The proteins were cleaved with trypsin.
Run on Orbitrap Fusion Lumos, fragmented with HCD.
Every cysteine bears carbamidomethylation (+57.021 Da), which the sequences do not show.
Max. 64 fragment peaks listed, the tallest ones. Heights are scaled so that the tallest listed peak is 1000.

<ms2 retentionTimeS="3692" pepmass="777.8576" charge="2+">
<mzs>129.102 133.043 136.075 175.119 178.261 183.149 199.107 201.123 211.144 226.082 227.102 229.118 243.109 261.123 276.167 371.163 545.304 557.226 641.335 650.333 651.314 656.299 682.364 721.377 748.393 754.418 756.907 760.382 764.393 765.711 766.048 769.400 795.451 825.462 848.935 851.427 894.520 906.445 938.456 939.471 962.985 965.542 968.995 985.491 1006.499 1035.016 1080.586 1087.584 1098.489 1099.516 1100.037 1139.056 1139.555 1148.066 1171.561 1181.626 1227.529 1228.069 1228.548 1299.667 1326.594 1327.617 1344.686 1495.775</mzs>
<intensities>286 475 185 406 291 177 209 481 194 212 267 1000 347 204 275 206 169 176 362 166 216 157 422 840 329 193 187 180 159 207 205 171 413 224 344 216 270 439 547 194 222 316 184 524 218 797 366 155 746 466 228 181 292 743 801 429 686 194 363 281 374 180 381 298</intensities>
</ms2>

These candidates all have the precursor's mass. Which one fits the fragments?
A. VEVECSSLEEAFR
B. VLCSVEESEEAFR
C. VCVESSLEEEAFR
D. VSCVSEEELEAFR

The answer is A. The number of matched b and y ions is 9 for A, 2 for B, 2 for C and 2 for D.

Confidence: 0.99
Interpreted peaks: 133.043: Imm-C(cam); 175.119: y(1); 201.123: a(2); 229.118: b(2); 651.314: y(5); 764.393: y(6); 851.427: y(7); 938.456: y(8); 1098.489: y(9); 1227.529: y(10); 1326.594: y(11)